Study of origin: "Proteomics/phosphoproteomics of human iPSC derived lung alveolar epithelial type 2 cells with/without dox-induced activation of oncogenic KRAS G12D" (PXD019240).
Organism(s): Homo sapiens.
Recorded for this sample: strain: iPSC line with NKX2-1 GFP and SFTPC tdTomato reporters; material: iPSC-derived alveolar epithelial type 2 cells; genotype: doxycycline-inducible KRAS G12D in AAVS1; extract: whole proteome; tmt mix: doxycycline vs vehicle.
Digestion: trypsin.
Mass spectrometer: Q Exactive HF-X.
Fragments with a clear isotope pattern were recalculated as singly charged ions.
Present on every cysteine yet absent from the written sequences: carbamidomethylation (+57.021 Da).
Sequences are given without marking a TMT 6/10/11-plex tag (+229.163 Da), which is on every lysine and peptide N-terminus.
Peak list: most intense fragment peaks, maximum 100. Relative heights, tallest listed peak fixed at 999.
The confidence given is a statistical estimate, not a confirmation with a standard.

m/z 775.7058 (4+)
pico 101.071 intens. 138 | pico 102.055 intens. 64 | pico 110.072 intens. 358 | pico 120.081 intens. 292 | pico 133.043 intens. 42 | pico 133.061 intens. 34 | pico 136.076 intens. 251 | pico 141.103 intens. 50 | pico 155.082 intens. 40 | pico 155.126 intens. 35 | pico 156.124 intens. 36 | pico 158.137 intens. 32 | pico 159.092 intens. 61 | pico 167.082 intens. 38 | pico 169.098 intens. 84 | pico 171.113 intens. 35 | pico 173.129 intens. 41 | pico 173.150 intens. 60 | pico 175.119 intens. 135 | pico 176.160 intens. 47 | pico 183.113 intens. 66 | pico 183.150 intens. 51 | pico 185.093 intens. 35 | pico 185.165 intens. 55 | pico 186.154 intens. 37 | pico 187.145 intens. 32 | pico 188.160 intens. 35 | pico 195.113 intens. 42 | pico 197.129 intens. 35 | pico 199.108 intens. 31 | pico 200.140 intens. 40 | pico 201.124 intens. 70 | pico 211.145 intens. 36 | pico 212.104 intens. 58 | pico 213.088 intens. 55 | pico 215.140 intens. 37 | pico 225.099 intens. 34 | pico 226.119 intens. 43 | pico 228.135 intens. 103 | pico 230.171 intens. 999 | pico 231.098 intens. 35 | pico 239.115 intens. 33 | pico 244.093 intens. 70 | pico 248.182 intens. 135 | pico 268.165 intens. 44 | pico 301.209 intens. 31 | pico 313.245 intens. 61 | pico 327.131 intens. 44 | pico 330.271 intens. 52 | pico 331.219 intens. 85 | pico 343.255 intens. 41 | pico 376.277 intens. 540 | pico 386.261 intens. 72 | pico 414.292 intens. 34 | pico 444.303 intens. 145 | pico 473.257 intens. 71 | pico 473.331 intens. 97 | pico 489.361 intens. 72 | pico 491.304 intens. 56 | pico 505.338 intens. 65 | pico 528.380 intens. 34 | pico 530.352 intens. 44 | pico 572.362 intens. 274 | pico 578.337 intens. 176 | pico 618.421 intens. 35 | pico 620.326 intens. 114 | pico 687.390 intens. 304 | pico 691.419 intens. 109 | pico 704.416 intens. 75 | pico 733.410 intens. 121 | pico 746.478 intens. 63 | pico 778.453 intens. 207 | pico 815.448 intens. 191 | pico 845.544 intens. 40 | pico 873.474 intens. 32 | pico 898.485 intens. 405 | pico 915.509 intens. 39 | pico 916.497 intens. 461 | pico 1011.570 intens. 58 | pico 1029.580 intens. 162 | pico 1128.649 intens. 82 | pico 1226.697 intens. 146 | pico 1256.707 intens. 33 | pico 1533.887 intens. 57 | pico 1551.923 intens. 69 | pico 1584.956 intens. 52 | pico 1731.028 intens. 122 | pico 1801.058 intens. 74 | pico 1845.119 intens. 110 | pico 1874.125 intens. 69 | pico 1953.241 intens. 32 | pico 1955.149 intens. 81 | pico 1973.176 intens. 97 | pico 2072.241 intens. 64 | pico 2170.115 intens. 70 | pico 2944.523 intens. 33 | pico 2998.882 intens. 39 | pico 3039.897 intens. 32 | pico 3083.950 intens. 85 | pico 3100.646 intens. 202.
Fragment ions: [(230.171, "cleaved tag"), (376.277, "y1"), (916.497, "b6"), (898.485, "b6-H2O"), (110.072, "Imm-H"), (687.390, "b4"), (120.081, "Imm-F"), (572.362, "b3"), (778.453, "y5"), (815.448, "b5"), (578.337, "y3"), (1029.580, "b7"), (1226.697, "y9"), (444.303, "b2"), (101.071, "Imm-Q"), (1731.028, "y11"), (691.419, "y4"), (228.135, "int VQ"), (331.219, "b1"), (1128.649, "b8"), (1955.149, "y13-NH3"), (201.124, "int SL"), (244.093, "int QD"), (1874.125, "b12"), (183.113, "int SL-H2O"), (505.338, "int FK"), (746.478, "int QIFK"), (1011.570, "b7-H2O"), (491.304, "y2"), (183.150, "int PL-CO"), (173.129, "int SL-CO"), (200.140, "int VQ-CO"), (915.509, "y6"), (215.140, "int TL"), (211.145, "int PL"), (197.129, "int TL-H2O"), (618.421, "int IFK"), (225.099, "int HS"), (1256.707, "b9"), (239.115, "int TH"), (187.145, "int TL-CO")]
Likeliest peptide: TLQDQTLVQIFKPLTHSLSDK, probability 99%
Modified residues: only the fixed ones
Formula: C132[13C]12H238N31[15N]3O40
Precursor error: -0.2 ppm
Bond coverage: 17 of 20
Taxon: Homo sapiens
Residues whose order the peaks leave open: F11-K12, P13-T15